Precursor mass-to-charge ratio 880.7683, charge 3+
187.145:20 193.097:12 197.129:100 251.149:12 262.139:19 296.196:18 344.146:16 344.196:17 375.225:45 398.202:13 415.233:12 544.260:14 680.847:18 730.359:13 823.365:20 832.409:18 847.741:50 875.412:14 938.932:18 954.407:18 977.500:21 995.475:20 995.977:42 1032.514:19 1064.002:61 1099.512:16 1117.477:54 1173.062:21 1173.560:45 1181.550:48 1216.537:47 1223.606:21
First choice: VPVFAHLEGIC(+57.02)HVYADRDADLDK
Match confidence: 99%
Modifications: carbamidomethylation on C11 | Molecular formula: C117H178N32O36S | Calculated mass: 2639.2802 Da | Precursor mass error: +1.1 ppm | Explained intensity: 72% | Cleavages seen: 13 of 22 | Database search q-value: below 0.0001 | From protein: Gamma-glutamyl phosphate reductase (proA, A1BAM3) | Protein positions: 226-248 | Organism: Paracoccus denitrificans | Observed mass: 2639.283 Da
Peak labels:
187.145 20 unknown
193.097 12 unknown
197.129 100 b2
251.149 12 internal-HL
262.139 19 y2
296.196 18 b3
344.146 16 internal-DLD
344.196 17 internal-PVF
375.225 45 y3
398.202 13 unknown
415.233 12 internal-PVFA
544.260 14 y5-NH3
680.847 18 b12^2
730.359 13 unknown
823.365 20 unknown
832.409 18 y7
847.741 50 y22^3
875.412 14 unknown
938.932 18 y16^2
954.407 18 unknown
977.500 21 unknown
995.475 20 y17^2
995.977 42 y17^2 M+1
1032.514 19 unknown
1064.002 61 y18^2
1099.512 16 y19^2
1117.477 54 unknown
1173.062 21 y20^2
1173.560 45 y20^2 M+1
1181.550 48 y10
1216.537 47 unknown
1223.606 21 b11

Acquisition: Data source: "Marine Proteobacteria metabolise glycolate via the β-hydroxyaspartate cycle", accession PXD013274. Biological source: Paracoccus denitrificans PD1222. Enzyme used for proteolysis: trypsin. Mass spectrometer: Q Exactive.